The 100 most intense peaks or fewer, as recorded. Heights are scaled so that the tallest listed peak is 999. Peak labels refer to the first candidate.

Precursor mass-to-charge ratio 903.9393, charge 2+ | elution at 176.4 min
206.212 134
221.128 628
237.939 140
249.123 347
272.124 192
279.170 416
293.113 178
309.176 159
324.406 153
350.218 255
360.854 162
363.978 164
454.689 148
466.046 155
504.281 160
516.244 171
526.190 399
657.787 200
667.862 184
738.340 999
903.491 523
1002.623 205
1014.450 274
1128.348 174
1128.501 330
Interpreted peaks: 279.170 (y2 +FI), 350.218 (b3 +IVH), 738.340 (b7), 1014.450 (b9 +P[Oxidation]Y), 1128.501 (b10 +N), 657.787 (b11^2 +W)
Assignment: IVHSGEDP[Oxidation]YNWLTFI
Probability: 35%
Precursor neutral mass: 1805.864 Da

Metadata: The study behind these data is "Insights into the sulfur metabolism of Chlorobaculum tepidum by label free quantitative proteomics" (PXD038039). The origin of the sample is Chlorobaculum tepidum TLS. Sample conditions: material: whole cell lysate; time: 40 hours post incubation. The proteins were cleaved with trypsin. The technique used to fragment the peptides was HCD.